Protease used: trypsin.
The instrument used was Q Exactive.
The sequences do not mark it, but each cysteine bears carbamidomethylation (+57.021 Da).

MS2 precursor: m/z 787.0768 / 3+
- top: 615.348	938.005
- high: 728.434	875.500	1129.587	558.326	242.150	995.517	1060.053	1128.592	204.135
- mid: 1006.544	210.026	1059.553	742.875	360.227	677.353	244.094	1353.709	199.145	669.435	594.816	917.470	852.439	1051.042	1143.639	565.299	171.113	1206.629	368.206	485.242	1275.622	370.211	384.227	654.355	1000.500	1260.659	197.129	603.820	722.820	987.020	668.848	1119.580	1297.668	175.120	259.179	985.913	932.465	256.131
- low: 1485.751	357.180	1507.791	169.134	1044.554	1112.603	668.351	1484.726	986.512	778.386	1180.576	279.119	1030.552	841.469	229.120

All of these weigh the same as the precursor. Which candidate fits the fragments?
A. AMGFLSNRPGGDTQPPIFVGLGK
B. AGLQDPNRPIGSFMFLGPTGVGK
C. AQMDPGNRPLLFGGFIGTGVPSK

B, namely AGLQDPNRPIGSFMFLGPTGVGK. The b and y ions that match come to 1 for A, 24 for B and 0 for C.

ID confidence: very strong
Ions assigned: 204.135 (y2), 360.227 (y4), 558.326 (y6), 615.348 (y7), 728.434 (y8), 875.500 (y9), 1006.544 (y10), 1297.668 (y13), 1507.791 (y15), 938.005 (y18++), 995.517 (y19++), 1059.553 (y20++), 242.150 (b3), 370.211 (b4), 485.242 (b5), 852.439 (b8), 1119.580 (b11), 1206.629 (b12), 603.820 (b12++), 1353.709 (b13), 677.353 (b13++), 1484.726 (b14), 742.875 (b14++), 1000.500 (b19++), 986.512 (y19-H2O++), 987.020 (y19-NH3++), 1051.042 (y20-NH3++), 932.465 (b9-NH3), 1044.554 (b10-H2O), 594.816 (b12-H2O++), 668.351 (b13-H2O++), 668.848 (b13-NH3++), 171.113 (GL internal), 244.094 (QD internal), 256.131 (GPT internal), 279.119 (FM internal), 357.180 (LQD internal), 368.206 (PNR internal), 1060.053 (y20++ isotope)